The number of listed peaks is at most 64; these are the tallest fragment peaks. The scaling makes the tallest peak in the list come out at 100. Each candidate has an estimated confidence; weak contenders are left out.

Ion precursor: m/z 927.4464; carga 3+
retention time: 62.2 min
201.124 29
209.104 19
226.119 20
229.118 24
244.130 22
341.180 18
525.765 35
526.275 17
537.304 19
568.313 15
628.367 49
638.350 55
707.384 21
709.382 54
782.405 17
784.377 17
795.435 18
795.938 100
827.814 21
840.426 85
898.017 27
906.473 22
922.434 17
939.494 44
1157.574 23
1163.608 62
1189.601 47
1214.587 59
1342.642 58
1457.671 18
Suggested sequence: KDGVVHAGAASGIC[+57.0215]DGAGSMVMATGSFVK
Confidence: 0.99
Elemental formula: C116H190N34O39S3
Precursor error: +3.0 ppm
Matched intensity: 60%
Bond coverage: 14 of 28
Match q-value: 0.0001
Species: Myxococcus xanthus
Measured neutral mass: 2779.317 Da
Residues the ladder does not order: K1-D2, G3-A7, G8-A10, S11-G12, G16-A17, S19-M20, G25-K29
Interpreted peaks:
209.104: internal-HA
226.119: b2-H2O
244.130: b2
525.765: b12++
537.304: y5
638.350: y6
707.384: b7
709.382: y7
840.426: y8
906.473: b10
939.494: y9
1157.574: y11
1163.608: b13
1214.587: y12
1342.642: y14
1457.671: y15

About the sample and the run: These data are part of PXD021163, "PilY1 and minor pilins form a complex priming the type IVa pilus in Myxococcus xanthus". The sample was sourced from Myxococcus xanthus DK 1622. The sample: strain: DK1622 derivative. Protein digestion was performed with trypsin. Source instrument: Q Exactive.